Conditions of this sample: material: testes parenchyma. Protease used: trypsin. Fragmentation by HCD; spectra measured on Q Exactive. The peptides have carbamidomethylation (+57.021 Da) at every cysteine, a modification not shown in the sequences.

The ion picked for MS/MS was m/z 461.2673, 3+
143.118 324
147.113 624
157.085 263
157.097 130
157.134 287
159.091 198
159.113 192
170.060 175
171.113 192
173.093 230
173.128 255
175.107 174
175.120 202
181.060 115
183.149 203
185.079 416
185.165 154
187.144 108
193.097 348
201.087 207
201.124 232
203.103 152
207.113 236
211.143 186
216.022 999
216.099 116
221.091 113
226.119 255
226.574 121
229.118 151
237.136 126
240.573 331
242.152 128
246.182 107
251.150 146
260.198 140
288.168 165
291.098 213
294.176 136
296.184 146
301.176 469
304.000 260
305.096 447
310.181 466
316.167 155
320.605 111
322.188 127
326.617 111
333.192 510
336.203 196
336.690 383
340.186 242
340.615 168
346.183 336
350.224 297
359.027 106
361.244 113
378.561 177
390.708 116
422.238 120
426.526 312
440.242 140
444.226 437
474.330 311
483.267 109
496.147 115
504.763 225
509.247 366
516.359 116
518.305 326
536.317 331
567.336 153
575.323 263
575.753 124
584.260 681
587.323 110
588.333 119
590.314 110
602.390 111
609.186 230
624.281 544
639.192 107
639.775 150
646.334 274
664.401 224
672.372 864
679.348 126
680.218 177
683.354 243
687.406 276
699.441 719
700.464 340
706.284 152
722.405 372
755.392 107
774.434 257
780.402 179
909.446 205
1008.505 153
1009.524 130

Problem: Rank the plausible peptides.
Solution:
  AIHLTM[Oxidation]PQLTLK | 99%

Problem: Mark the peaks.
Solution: y1+ at 147.113; a2+ at 157.134; y2+ at 260.198; b3+ at 322.188; y6++ at 350.224; y3+ at 361.244; b7++ at 390.708; y4+ at 474.330; b5-H2O+ at 518.305; b5+ at 536.317; y5+ at 602.390; b6+ at 683.354; y6+ at 699.441; b7+ at 780.402

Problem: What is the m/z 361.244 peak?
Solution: The signal at m/z 361.244 corresponds to y3+, namely the last 3 residues (TLK), charge 1+.